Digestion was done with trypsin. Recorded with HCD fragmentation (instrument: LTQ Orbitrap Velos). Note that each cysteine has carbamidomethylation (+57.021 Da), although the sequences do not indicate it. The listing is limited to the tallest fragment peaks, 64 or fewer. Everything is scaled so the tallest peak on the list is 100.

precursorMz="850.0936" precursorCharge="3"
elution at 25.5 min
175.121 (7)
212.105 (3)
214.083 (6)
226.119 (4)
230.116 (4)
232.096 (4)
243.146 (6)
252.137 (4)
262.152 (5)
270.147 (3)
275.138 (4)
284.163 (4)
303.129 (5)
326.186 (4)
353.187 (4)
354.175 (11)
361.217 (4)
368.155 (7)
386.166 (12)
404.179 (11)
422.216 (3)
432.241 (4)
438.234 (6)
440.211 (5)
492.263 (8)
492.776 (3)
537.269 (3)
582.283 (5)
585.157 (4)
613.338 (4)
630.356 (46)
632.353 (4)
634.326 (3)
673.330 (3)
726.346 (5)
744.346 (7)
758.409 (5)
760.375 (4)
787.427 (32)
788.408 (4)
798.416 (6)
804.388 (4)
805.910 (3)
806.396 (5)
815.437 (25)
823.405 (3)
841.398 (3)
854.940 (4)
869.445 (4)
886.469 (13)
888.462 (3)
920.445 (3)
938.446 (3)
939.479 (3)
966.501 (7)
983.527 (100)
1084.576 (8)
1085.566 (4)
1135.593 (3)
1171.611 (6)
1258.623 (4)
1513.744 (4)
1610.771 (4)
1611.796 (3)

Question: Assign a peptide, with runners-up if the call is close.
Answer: SSGATPVSGPPPPSASSTPAGQPTAVSR (prob. 0.99)

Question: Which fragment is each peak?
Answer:
y1 175.121
b3-18 214.083
internal QP 226.119
b3 232.096
y2 262.152
b4 303.129
internal PAGQ 354.175
y3 361.217
b5-18 386.166
b5 404.179
internal PVSGP 438.234
internal PPSAS 440.211
y10(2+) 492.263
internal PPPSAS 537.269
b7-18 582.283
y6-17 613.338
y6 630.356
b9-18 726.346
b9 744.346
y7 758.409
y8-17 798.416
y17(2+) 805.910
y8 815.437
b10-18 823.405
b10 841.398
y9-17 869.445
y9 886.469
b11-18 920.445
b11 938.446
y10-17 966.501
y10 983.527
y11 1084.576
y12 1171.611
y13 1258.623
y16 1513.744